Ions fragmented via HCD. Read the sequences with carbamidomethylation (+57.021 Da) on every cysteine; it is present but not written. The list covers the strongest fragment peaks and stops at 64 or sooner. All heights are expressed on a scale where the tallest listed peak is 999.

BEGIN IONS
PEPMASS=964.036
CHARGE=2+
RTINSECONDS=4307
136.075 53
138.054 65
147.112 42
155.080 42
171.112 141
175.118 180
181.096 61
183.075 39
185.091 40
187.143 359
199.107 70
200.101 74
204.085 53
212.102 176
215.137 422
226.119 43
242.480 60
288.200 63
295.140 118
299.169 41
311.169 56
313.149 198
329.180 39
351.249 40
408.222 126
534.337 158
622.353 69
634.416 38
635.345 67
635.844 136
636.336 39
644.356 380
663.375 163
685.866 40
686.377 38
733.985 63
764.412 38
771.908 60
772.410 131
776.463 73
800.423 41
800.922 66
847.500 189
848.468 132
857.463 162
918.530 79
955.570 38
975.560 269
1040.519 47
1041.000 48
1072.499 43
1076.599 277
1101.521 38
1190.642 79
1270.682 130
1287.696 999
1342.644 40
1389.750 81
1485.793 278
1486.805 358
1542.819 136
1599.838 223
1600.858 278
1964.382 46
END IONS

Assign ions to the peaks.
- y_1, 175.118
- y_2, 288.200
- y_4, 534.337
- y_5, 663.375
- y_6, 776.463
- y_7, 847.500
- y_8, 918.530
- y_9, 975.560
- y_10, 1076.599
- y_11, 1190.642
- y_12, 1287.696
- y_12++, 644.356
- y_14, 1485.793
- y_15, 1542.819
- y_15++, 771.908
- y_16, 1599.838
- y_16++, 800.423
- b_2, 215.137
- y_12-NH3, 1270.682
- y_12-H2O++, 635.345
- y_12-NH3++, 635.844
- y_13-H2O++, 685.866
- b_7-H2O, 622.353
- a_2, 187.143
- internal-GP, 155.080
- internal-LG, 171.112
- internal-PT-H2O, 181.096
- internal-PT, 199.107
- internal-GAA, 200.101
- internal-PN, 212.102
- internal-TPN-H2O, 295.140
- internal-TPN, 313.149
- y_16++ iso1, 800.922
- y_14 iso1, 1486.805

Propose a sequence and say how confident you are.
1) TLLGGPTPNTGAALEFVLR (confidence 99%)